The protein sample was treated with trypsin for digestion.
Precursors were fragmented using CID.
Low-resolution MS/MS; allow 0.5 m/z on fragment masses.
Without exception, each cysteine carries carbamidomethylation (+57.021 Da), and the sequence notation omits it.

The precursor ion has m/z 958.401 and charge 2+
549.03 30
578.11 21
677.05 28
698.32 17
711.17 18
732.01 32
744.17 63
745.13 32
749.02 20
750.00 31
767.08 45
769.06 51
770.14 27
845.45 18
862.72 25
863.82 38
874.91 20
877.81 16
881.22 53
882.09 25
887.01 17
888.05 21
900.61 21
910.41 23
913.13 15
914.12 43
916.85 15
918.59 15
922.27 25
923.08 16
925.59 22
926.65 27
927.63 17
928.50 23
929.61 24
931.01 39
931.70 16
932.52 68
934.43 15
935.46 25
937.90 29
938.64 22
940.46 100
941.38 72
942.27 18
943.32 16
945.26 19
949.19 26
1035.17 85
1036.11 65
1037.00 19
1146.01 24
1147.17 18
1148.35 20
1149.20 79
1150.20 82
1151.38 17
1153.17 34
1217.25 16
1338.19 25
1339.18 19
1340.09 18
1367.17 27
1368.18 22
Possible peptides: unknown
Observed mass: 1914.787 Da